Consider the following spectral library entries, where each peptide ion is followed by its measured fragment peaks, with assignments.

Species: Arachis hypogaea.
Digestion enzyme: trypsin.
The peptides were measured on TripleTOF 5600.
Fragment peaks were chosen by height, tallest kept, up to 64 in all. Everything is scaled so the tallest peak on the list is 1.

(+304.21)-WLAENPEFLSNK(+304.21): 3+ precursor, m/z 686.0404
```
136.074[0.29]
141.096[0.26]
143.101[0.30]
145.097[0.16]
145.109[0.25]
147.110[0.18]
159.089[0.18] Imm-W
159.101[0.16]
199.103[0.19]
201.181[0.89]
203.185[0.27]
205.190[0.16]
219.193[0.67]
221.195[0.18]
223.201[0.17]
227.097[0.32]
227.111[0.20]
304.224[0.17]
305.204[0.39]
305.216[0.20]
323.216[0.15]
330.139[0.15]
404.264[0.15]
404.283[0.86]
418.296[0.24]
451.311[0.65] y1
451.334[0.20]
463.291[0.20] a1
491.287[0.64] b1
517.364[0.49]
519.353[0.13]
565.342[0.18]
565.370[0.17] y2
595.382[0.14]
596.367[0.12]
604.348[0.16]
604.372[0.39] b2
604.403[0.16]
622.311[0.13]
652.379[0.52]
652.398[0.44] y3
659.367[0.16]
664.423[0.13]
675.393[0.39]
675.414[0.29] b3
691.347[0.12]
759.444[0.13]
765.457[0.24]
804.421[0.24]
804.452[0.35] b4
869.426[0.16]
875.469[0.16]
890.504[0.18]
912.539[0.25] y5
918.479[1.00]
918.527[0.40]
1056.394[0.16]
1065.592[0.13]
1127.556[0.15] b7-NH3
1144.539[0.13]
1144.575[0.22]
1144.598[0.15] b7
1369.743[0.18]
1572.733[0.14]
```
Match probability: 0.99

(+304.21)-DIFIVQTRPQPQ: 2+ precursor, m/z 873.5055
```
143.103[0.02]
145.108[0.01]
147.109[0.01]
163.103[0.02]
201.182[0.04]
205.193[0.01]
219.195[0.03]
221.196[0.01]
244.130[0.06] y2
259.092[0.01]
272.173[0.01]
305.214[0.01] tag ion
355.158[0.01] y3-NH3
419.236[0.02]
420.238[0.21] b1
434.247[0.01]
451.318[0.02]
469.241[0.02] y4
489.285[0.01]
505.311[0.01]
533.323[0.05] b2
533.342[0.02]
625.341[0.01] y5
652.410[0.01] a3
680.367[0.02]
680.400[0.06] b3
726.401[0.01] y6
765.480[0.01]
793.430[0.01]
793.472[0.03] b4
854.465[0.04] y7
865.494[0.02]
892.539[0.03] b5
953.487[0.01]
953.522[0.06] y8
953.551[0.02]
1020.628[0.01] b6
1066.555[0.01]
1066.610[0.02] y9
1066.663[0.01]
1067.592[0.01]
1195.623[0.01]
1213.599[0.01]
1213.646[0.04]
1213.680[0.05] y10
1213.720[0.04]
1215.681[0.01]
1277.726[0.01]
1326.693[0.02]
1326.734[0.01]
1326.771[0.04] y11
1326.815[0.02]
1327.751[0.03]
1327.795[0.03]
1424.800[0.01]
1441.752[0.05]
1441.795[0.12]
1441.831[0.04]
1441.855[0.02]
1442.774[0.01]
1502.891[0.01] b10
1617.939[0.01]
1727.951[0.03]
1745.984[1.00]
```
Match probability: 0.99